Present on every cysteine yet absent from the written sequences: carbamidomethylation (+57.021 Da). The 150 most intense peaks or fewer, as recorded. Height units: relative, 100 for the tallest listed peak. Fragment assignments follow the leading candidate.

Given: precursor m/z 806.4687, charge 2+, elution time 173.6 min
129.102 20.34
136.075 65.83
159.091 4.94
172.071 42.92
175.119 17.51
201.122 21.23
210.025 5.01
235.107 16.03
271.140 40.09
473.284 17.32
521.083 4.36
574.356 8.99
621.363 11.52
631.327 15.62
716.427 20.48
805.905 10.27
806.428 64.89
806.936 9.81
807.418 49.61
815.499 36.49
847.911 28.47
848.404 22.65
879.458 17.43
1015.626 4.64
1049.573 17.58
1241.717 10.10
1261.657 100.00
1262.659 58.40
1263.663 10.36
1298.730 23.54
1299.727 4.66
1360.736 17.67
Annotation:
* 129.102 = y1-H2O
* 201.122 = b2
* 271.140 = int AAGA
* 574.356 = y6
* 621.363 = y13 2+
* 716.427 = y8
* 815.499 = y9
* 1015.626 = y11
* 1241.717 = y13
* 1298.730 = y14
* 1299.727 = y14 M+1
Candidate peptides:
1. VTIGPESIVAAGAVVTK (prob. 90%)
Precursor error: -0.9 ppm; Bond coverage: 7 of 16; Precursor neutral mass: 1610.923 Da

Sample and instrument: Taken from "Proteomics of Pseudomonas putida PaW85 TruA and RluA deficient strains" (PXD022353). Biological source: Pseudomonas putida KT2440. The sample: strain: PaW85 (KT2440 isogenic); material: whole cells; genotype: truA deletion; medium: M9 glucose + casamino acids; time: mid-log phase. The digesting enzyme was trypsin. The peptides were measured on LTQ Orbitrap XL.